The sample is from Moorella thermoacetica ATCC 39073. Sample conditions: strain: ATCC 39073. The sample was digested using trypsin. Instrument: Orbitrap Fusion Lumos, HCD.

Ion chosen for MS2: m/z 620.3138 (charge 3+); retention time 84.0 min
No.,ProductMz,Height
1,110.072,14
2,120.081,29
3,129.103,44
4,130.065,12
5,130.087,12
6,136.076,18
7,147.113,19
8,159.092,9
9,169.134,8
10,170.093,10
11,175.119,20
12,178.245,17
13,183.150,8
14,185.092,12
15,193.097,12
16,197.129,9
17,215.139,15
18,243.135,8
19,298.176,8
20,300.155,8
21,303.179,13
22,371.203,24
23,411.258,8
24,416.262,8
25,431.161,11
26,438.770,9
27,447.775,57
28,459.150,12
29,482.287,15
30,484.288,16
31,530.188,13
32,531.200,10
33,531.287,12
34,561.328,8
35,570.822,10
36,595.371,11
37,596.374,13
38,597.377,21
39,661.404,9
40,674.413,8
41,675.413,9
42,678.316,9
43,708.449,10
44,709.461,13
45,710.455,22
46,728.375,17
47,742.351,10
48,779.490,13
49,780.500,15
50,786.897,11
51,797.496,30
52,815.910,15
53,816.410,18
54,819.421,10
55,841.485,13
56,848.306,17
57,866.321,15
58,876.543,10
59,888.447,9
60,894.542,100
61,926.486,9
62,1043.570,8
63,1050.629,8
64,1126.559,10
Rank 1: NMM[Oxidation]ETWGVPSILLHSK (prob. 80%); or NM[Oxidation]METWGVPSILLHSK (prob. 20%)
The site of the modification is ambiguous.
Precursor neutral mass: 1857.920 Da
What each peak is, taking the likeliest candidate: 110.07 imm H; 129.10 y1-H2O; 130.09 y1-NH3; 147.11 y1; 159.09 imm W; 169.13 internal VP-CO; 185.09 internal PS; 197.13 internal VP; 298.18 internal PSI; 371.20 y3; 411.26 internal PSIL; 438.77 y8-H2O^2; 447.78 y8^2; 484.29 y4; 597.38 y5; 661.40 internal PSILLH; 710.46 y6; 779.49 y7-H2O; 797.50 y7; 848.31 b7-H2O; 866.32 b7; 876.54 y8-H2O; 894.54 y8; 1050.63 y10